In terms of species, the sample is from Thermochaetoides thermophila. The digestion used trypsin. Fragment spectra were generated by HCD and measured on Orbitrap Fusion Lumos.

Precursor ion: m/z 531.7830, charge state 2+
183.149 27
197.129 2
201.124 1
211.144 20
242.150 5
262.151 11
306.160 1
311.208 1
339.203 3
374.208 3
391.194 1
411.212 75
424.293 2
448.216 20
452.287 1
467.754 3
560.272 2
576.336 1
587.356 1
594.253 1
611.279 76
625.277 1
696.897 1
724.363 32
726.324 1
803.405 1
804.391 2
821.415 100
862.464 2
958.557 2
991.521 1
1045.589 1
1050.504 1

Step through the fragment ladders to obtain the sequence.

The precursor at m/z 531.7830, charge 2+, has a neutral mass of 1061.551 Da.

Start at 19.018 (water plus a proton) and follow the y series from the C-terminus:
y2 262.151: +243.133 = possibly D + K, or R + S
y3 391.194: +129.043 = E
y4 448.216: +57.022 = G
y5 611.279: +163.063 = Y
y6 724.363: +113.084 = L/I
y7 821.415: +97.052 = P
y9 991.521: +170.106 = possibly A + V, or G + L/I
Remaining mass between the last y ion and MH+: 71.04 = A

Start at 1.007 (a proton) and follow the b series from the N-terminus:
b? 242.150: +241.143 = possibly L/I + Q
b? 339.203: +97.053 = P
b? 452.287: +113.084 = L/I

Reading, N- to C-terminus: A<170.106>PLYGE<243.133> (unresolved stretches are given as masses). Any L could be I.

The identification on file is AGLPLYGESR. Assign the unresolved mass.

170.106 Da is GL, whose residues add up to 170.106.
243.133 Da is SR, whose residues add up to 243.133.
Total: 1061.551 Da calculated, 1061.551 Da from the precursor.

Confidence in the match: secure
Matched peaks: internal LP-CO (183.149), internal LP (211.144), b3 (242.150), y2 (262.151), a4 (311.208), b4 (339.203), internal PLY (374.208), y3 (391.194), y7^2 (411.212), a5 (424.293), y4 (448.216), b5 (452.287), y8^2 (467.754), internal PLYGE (560.272), y5-NH3 (594.253), y5 (611.279), y6 (724.363), y7-H2O (803.405), y7-NH3 (804.391), y7 (821.415), y9 (991.521)